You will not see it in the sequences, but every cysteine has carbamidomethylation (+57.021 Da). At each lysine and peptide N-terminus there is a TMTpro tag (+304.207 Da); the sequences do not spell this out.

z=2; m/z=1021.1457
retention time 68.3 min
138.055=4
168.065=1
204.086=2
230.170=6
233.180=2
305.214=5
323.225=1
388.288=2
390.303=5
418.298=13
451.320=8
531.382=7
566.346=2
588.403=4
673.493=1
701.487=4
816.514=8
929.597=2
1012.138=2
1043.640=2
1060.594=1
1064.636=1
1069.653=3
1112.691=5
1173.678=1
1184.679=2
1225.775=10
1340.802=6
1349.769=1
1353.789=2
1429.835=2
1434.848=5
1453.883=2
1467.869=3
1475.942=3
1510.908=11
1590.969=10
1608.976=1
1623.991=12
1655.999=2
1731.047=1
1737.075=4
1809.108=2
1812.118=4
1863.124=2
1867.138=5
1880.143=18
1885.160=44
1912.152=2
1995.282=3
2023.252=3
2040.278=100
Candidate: IIGIDINKDK
Estimated confidence: very strong
PTMs: only the fixed ones
Formula: C74[13C]21H164N16[15N]6O25
Error: +0.2 ppm
Matched intensity: 35%
Bonds covered: 9 of 9
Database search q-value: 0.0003
Observed mass: 2040.277 Da
Interpreted peaks: 305.214 whole tag, 390.303 a1, 418.298 b1, 451.320 y1, 531.382 b2, 566.346 y2, 588.403 b3, 673.493 a4, 701.487 b4, 816.514 b5, 929.597 b6, 1012.138 prec-H2O^2, 1043.640 b7, 1112.691 y4, 1225.775 y5, 1340.802 y6, 1453.883 y7, 1475.942 b8, 1510.908 y8, 1590.969 b9, 1623.991 y9

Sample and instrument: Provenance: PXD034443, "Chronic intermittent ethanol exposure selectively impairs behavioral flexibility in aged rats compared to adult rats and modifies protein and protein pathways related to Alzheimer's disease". organism=Rattus norvegicus. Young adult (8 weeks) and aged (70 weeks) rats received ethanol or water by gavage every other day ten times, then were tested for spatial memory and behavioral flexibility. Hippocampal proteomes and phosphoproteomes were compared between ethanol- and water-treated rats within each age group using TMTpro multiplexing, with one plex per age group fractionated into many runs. Recorded for this sample: material: hippocampus; time: young adult (8 weeks old at start); tmt mix: ethanol gavage and water gavage rats; fraction: 17. The protease used was trypsin. The mass spectrometer was Q Exactive HF.